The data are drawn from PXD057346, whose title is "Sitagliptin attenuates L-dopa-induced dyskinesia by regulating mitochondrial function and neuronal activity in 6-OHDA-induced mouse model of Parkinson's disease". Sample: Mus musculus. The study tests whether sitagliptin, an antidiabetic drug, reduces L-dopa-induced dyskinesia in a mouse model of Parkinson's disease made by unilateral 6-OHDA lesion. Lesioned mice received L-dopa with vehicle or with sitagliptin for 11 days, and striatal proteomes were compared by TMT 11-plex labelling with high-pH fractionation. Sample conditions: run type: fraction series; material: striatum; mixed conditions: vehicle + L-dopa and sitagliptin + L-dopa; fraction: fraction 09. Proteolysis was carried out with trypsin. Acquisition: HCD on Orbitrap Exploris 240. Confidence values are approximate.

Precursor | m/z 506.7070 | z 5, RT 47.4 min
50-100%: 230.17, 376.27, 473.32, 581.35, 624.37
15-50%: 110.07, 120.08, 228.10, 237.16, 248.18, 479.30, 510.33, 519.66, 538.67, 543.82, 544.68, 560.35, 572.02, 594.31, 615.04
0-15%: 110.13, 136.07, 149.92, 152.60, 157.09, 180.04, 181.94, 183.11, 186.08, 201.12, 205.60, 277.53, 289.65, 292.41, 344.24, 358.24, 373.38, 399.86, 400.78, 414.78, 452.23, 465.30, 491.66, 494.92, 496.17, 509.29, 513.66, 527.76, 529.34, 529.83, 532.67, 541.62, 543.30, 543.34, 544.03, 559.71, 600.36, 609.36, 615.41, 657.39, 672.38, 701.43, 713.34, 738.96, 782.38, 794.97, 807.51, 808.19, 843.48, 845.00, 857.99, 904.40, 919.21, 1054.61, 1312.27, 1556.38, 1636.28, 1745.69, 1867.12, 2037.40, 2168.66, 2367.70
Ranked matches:
1) [TMT6plex]-K[TMT6plex]QIEELK[TMT6plex]GQEVSPK[TMT6plex] [very strong, 99%]
Mods: a TMT 6/10/11-plex tag on the N-terminus, a TMT 6/10/11-plex tag on K1, a TMT 6/10/11-plex tag on K7 and a TMT 6/10/11-plex tag on K14
Formula: C102[13C]16H201N23[15N]4O32
Monoisotopic mass: 2528.5349 Da
Precursor mass error: -14.3 ppm
Cleavages seen: 12 of 13
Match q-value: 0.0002
From protein: Ubiquitin carboxyl-terminal hydrolase isozyme L1 (Uchl1, Q9R0P9)
Location: 65-78
Residues the ladder does not order: K1-Q2
Fragment ions: internal GQ at 186.08 | whole tag at 230.17 | y2++ at 237.16 | b2++ at 358.24 | y1 at 376.27 | b3++ at 414.78 | y2 at 473.32 | b4++ at 479.30 | b7+++ at 519.66 | b8+++ at 538.67 | internal K[TMT6plex]GQ at 543.34 | b5++ at 543.82 | y3 at 560.35 | b9+++ at 581.35 | b6++ at 600.36 | b10+++ at 624.37 | b11+++ at 657.39 | internal K[TMT6plex]GQE at 672.38 | b8++ at 807.51